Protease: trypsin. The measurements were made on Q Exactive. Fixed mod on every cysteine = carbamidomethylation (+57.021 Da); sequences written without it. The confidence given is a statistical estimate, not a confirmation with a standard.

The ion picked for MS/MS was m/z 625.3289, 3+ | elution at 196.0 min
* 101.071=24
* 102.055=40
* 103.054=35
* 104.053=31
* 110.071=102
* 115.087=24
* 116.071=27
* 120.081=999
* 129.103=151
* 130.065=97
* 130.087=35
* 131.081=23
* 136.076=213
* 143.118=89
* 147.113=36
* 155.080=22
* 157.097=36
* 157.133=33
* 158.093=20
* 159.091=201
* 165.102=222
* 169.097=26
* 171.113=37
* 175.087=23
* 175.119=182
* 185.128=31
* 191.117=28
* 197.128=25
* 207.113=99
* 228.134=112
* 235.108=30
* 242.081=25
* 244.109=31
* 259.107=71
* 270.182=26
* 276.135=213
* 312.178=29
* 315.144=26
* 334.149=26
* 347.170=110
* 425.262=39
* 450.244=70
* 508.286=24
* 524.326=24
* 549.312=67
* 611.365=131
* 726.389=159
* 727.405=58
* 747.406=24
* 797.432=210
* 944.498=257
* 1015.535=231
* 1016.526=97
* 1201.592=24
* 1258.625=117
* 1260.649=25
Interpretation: FQAVGLGWAFADSVLHR
ID confidence: near certain, 99%
Molecular formula: C88H128N24O22
Theoretical neutral mass: 1872.9635 Da
Error: +0.7 ppm
Bond coverage: 12 of 16
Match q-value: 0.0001
Measured neutral mass: 1872.965 Da
Order not shown by the fragments: F1-Q2, V4-L6, G7-W8
Peaks accounted for:
101.071 imm. Q
110.071 imm. H
120.081 imm. F
129.103 int VG-CO
143.118 int AV-CO
157.097 int VG
158.093 y1-NH3
159.091 imm. W
171.113 int AV
175.119 y1
228.134 int AVG
244.109 int GW
259.107 b2-NH3
270.182 int VGL
276.135 b2
312.178 y2
315.144 int GWA
347.170 b3
425.262 y3
524.326 y4
611.365 y5
726.389 y6
797.432 y7
944.498 y8
1015.535 y9
1258.625 y11